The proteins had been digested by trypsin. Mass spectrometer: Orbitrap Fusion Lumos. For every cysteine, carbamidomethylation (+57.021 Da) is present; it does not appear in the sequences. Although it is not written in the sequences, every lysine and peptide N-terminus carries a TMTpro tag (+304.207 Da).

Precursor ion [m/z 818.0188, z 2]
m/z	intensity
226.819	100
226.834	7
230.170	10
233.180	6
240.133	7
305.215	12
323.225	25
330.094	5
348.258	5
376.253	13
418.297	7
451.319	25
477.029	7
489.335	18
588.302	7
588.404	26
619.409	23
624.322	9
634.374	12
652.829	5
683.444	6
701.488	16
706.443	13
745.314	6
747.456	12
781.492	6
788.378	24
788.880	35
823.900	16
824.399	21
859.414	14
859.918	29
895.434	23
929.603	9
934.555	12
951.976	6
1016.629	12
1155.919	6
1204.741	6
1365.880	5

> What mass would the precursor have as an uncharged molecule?
1634.023 Da [(m/z − 1.00728) × 2].

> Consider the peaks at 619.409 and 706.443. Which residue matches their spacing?
Peak-to-peak difference 87.034; matches serine (S), residue mass 87.032.

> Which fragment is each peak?
tag ion (305.215), a1 (348.258), b1 (376.253), y1 (451.319), b2 (489.335), b3 (588.404), y3 (619.409), b4 (701.488), y4 (706.443), b6 (929.603), y6 (934.555), b7 (1016.629)

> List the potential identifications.
ALVIVESPAK
Estimated probability: 0.99
Alternatives: none close

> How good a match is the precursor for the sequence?
The mass error is -2.0 ppm, as the calculated m/z is 818.0205.

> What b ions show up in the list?
b1, b2, b3, b4, b6 and b7.

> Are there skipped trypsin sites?
Count: 0.

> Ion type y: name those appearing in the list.
y1, y3, y4 and y6.